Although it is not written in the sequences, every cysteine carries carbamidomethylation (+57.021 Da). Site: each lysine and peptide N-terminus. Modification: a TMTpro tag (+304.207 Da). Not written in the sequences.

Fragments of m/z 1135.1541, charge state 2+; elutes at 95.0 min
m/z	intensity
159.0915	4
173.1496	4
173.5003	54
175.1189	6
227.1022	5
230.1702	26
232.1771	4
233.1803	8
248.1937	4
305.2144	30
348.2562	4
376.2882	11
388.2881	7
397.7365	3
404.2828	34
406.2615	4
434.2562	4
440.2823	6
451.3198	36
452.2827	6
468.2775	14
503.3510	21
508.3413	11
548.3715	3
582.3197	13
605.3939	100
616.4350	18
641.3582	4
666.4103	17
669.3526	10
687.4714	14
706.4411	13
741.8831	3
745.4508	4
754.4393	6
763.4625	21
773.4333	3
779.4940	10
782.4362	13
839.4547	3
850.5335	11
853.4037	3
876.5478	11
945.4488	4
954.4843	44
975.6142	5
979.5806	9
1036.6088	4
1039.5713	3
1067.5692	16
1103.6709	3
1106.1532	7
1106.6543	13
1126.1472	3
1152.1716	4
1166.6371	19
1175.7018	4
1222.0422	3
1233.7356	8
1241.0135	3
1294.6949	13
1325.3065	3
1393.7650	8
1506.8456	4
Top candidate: YNSLGDLVQVLGTPGK (prob. 99%)
Modifications: only the fixed ones; Calculated monoisotopic mass: 2268.2975 Da; Neutral mass: 2268.294 Da
Identified fragments:
- 451.3198: y_1
- 508.3413: y_2
- 605.3939: y_3
- 706.4411: y_4
- 763.4625: y_5
- 876.5478: y_6
- 975.6142: y_7
- 1103.6709: y_8
- 468.2775: b_1
- 582.3197: b_2
- 669.3526: b_3
- 782.4362: b_4
- 839.4547: b_5
- 954.4843: b_6
- 1067.5692: b_7
- 1166.6371: b_8
- 1294.6949: b_9
- 1393.7650: b_10
- 1506.8456: b_11
- 745.4508: y_5-18
- 440.2823: a_1
- 641.3582: a_3
- 754.4393: a_4
- 1039.5713: a_7
- 1126.1472: precursor-18^2+
- 305.2144: tag ion

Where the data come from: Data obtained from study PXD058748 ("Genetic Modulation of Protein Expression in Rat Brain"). Sample source (organism): Rattus norvegicus. Sample conditions: material: whole brain. The proteins had been digested by trypsin. Instrument and fragmentation method: Orbitrap Fusion, HCD.